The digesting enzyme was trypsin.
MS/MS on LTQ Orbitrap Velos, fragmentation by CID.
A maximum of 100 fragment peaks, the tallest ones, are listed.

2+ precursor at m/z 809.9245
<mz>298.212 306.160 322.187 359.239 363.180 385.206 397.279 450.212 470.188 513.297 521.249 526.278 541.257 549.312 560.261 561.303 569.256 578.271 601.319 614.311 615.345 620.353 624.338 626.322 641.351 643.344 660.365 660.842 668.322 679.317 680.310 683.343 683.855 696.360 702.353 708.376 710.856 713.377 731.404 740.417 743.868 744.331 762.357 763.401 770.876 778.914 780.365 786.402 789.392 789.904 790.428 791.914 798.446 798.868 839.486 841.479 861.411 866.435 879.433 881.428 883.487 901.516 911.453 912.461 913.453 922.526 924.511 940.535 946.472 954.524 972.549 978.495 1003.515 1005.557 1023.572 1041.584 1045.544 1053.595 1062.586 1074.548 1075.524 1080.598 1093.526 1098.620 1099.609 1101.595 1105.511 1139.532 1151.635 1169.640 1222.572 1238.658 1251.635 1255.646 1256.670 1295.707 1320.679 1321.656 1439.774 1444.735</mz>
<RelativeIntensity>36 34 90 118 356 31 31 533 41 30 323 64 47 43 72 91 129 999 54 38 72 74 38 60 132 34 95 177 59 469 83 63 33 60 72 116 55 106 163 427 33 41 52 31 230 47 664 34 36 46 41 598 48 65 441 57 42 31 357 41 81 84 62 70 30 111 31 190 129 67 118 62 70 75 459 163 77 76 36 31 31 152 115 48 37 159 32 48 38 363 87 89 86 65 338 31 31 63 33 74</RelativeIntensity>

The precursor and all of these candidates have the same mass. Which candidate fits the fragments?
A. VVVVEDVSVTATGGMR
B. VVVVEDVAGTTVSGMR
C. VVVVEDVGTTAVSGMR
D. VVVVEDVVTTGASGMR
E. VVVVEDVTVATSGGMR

Selected: D, VVVVEDVVTTGASGMR. Count of matched b and y ions: 16 for A, 16 for B, 16 for C, 22 for D and 17 for E.

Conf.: high, 99%
Labelled peaks:
ion	m/z
b3	298.212
y2	306.160
y3	363.180
b4	397.279
y4	450.212
y5	521.249
y6-H2O	560.261
y6	578.271
b6	641.351
y7	679.317
y14²⁺	710.856
b7	740.417
y8-H2O	762.357
y8	780.365
b8	839.486
y9	879.433
b9-H2O	922.526
b9	940.535
y10	978.495
b10-H2O	1023.572
b10	1041.584
y11-H2O	1075.524
b11-H2O	1080.598
y11	1093.526
b12-H2O	1151.635
b12	1169.640
y12	1222.572
b13-H2O	1238.658
b13	1256.670
b15	1444.735